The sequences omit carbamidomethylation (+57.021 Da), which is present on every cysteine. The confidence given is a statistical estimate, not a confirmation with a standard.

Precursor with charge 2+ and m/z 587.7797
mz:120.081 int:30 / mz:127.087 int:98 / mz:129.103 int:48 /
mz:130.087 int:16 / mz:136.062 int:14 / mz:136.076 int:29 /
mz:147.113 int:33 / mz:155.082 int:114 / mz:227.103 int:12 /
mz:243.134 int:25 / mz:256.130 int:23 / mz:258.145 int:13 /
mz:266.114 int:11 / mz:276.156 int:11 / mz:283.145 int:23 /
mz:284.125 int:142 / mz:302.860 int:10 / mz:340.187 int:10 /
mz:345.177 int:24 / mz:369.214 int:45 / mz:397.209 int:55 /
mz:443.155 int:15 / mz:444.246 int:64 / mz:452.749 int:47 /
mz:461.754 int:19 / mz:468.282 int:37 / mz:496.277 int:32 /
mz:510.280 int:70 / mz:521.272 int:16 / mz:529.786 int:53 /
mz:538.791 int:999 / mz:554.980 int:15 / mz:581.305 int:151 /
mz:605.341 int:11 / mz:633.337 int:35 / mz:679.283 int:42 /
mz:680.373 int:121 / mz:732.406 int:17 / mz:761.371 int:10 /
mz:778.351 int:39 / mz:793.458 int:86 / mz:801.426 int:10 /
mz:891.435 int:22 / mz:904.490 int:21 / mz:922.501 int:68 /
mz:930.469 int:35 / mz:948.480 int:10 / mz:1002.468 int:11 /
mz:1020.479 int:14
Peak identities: 147.113 [y1]; 276.156 [y2]; 443.155 [y3]; 679.283 [y5]; 778.351 [y6]; 891.435 [y7]; 1020.479 [y8]; 155.082 [b2]; 284.125 [b3]; 397.209 [b4]; 496.277 [b5]; 633.337 [b6]; 732.406 [b7]; 129.103 [y1-H2O]; 130.087 [y1-NH3]; 258.145 [y2-H2O]; 345.177 [y3-H3PO4]; 444.246 [y4-H3PO4]; 581.305 [y5-H3PO4]; 680.373 [y6-H3PO4]; 793.458 [y7-H3PO4]; 922.501 [y8-H3PO4]; 1002.468 [y8-H2O]; 461.754 [y8-H3PO4^2]; 510.280 [y9-H3PO4^2]; 266.114 [b3-H2O]; 801.426 [b8-H3PO4]; 930.469 [b9-H3PO4]; 127.087 [a2]; 256.130 [a3]; 369.214 [a4]; 468.282 [a5]; 605.341 [a6]; 538.791 [precursor-H3PO4^2]; 227.103 [internal-PE]; 243.134 [internal-EL]; 340.187 [internal-PEL]
Match: GPELVHVS[Phospho]EK, probability 99%
Error: +1.5 ppm
Explained intensity: 90%
Cleavages seen: 8 of 9
Neutral mass: 1173.545 Da
Order taken from the database: G1-P2

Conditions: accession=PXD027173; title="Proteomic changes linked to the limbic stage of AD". The sample analysed here came from Homo sapiens. Enzyme used for proteolysis: trypsin. Instrument used: Q Exactive HF. Fragmentation used: HCD.